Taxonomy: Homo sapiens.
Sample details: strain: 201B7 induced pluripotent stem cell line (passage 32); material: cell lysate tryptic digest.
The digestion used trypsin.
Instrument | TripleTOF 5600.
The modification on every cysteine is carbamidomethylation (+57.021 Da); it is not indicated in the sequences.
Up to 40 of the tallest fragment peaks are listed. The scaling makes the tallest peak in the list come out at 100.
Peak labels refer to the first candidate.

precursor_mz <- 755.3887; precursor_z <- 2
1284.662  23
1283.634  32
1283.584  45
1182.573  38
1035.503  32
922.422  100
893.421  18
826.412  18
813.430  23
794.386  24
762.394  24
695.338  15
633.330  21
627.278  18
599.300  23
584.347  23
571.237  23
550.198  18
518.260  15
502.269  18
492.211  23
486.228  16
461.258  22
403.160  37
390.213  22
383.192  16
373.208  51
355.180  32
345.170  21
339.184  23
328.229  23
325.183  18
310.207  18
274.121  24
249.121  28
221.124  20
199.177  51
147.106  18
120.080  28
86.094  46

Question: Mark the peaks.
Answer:
ion	m/z
y3 +PEK	373.208
y6 +EIF	762.394
y7 +C	922.422
y8 +I	1035.503
y8(2+)	518.260
y9 +F	1182.573
y10 +T	1283.634
b3 +LIT	328.229
y4-H2O	502.269
b3-H2O	310.207
a2	199.177
internal TF	249.121
internal IC	274.121
internal ICE	403.160
imm(L/I)	86.094
imm(F)	120.080

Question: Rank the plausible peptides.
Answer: LITFICEIFPEK
Confidence in the match: probable

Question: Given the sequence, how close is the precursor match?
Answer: The m/z should be 755.4047 in theory, so the error is -21.2 ppm.

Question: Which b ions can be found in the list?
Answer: b3.

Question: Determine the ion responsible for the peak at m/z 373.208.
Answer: At m/z 373.208 the ion is y3, which denotes the last 3 residues (PEK), charge 1+.

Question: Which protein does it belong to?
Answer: Exportin-4 (XPO4, Q9C0E2), residues 983 to 994.